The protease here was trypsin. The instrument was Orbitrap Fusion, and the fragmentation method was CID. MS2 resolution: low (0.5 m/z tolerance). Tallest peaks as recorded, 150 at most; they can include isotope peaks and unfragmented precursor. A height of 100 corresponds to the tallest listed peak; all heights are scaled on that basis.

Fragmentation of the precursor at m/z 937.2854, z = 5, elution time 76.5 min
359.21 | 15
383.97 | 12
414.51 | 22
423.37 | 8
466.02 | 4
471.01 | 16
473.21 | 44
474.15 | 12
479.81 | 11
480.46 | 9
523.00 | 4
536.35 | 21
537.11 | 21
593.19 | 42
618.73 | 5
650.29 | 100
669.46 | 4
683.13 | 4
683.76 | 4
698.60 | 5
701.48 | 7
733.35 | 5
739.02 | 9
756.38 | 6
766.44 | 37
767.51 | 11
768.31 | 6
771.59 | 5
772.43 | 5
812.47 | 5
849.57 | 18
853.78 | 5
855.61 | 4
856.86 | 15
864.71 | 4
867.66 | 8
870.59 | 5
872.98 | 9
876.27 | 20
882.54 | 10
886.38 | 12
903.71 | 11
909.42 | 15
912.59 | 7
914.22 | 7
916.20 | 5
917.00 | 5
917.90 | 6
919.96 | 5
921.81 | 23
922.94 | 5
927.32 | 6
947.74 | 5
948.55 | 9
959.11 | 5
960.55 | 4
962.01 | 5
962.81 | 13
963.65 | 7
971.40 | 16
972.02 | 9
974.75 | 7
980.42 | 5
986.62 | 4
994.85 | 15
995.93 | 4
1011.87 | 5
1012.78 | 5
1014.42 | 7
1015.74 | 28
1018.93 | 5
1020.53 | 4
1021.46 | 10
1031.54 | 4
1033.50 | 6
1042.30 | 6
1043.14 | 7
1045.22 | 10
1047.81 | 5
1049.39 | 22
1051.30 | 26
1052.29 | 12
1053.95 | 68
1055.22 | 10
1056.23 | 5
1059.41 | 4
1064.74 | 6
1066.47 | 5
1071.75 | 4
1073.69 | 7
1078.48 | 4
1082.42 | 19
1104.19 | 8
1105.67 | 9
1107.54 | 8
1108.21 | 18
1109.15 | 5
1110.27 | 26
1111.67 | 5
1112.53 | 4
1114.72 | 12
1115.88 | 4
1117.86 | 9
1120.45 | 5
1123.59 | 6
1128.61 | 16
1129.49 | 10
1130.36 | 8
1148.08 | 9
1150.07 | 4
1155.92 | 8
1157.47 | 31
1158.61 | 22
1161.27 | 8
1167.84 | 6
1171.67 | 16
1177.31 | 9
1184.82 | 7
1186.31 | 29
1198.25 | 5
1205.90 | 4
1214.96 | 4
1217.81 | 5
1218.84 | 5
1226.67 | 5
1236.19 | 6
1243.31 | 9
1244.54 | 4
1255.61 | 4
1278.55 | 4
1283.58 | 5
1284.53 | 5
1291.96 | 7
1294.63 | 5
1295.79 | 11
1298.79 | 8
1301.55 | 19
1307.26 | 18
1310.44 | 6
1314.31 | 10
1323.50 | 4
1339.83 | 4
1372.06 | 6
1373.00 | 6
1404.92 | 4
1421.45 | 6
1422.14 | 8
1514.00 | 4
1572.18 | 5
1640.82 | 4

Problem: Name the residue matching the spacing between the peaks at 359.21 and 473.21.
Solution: That is a gap of 114.00, so it matches asparagine (N) (residue mass 114.04).

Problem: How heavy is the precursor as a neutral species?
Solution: By the relation M = (m/z − 1.00728) × 5, M is 4681.391 Da.

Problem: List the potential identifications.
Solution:
* (+229.16)-THLYTLILNPDNSFEILVDQSVVNSGNLLNDM(+15.99)TPPVNPSR (confidence 0.99)

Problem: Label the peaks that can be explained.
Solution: 650.29 b9^2+, 473.21 y4, 593.19 b8^2+, 766.44 y7, 1157.47 b18^2+, 1051.30 b16^2+, 536.35 b7^2+, 359.21 y3, 994.85 b15^2+, 383.97 y7^2+, 474.15 y4 isotope, 479.81 b6^2+, 767.51 y7 isotope, 1055.22 y20-H2O^2+, 1107.54 b17^2+, 1298.79 b9, 1184.82 b8, 1014.42 y9, 1071.75 b7, 1640.82 y15, 669.46 y6

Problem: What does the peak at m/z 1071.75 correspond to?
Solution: The ion b7 gives the peak at m/z 1071.75; it corresponds to the first 7 residues (THLYTLI), charge 1+.